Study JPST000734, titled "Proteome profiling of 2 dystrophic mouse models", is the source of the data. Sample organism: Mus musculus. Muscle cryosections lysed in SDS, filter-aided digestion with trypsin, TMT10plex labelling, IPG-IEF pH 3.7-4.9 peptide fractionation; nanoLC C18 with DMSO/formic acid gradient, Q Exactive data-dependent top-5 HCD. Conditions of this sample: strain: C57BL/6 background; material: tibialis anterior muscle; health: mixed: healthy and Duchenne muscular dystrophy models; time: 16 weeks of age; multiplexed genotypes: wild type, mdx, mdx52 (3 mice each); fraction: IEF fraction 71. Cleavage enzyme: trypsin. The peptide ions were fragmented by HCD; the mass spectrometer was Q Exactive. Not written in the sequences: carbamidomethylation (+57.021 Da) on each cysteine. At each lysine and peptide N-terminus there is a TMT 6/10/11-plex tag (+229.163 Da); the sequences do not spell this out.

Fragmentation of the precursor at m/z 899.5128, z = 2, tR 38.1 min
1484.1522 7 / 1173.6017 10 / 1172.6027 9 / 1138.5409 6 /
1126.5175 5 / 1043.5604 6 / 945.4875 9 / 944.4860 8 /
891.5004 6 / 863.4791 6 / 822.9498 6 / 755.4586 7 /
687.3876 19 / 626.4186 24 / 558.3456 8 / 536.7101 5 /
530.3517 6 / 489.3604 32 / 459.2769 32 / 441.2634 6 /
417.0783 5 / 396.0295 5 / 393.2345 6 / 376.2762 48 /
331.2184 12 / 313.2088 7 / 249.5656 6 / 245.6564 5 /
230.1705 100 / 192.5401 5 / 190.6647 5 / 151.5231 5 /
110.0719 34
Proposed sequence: TQVEQEVEHLK
Conf.: 99%
Competing matches: none found
Mass error: +4.0 ppm
Share of listed intensity explained: 81%
Cleavages seen: 9 of 10
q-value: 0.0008
Species: Mus musculus
Order not fixed by the main ion series: Q5-E6
Ion assignments: whole tag at 230.1705; y1 at 376.2762; immonium H at 110.0719; b2 at 459.2769; y2 at 489.3604; y3 at 626.4186; b4 at 687.3876; b1 at 331.2184; b8 isotope at 1173.6017; b6 isotope at 945.4875; b8 at 1172.6027; b3 at 558.3456; b6 at 944.4860; y4 at 755.4586; b2-H2O at 441.2634; b7 at 1043.5604; a3 at 530.3517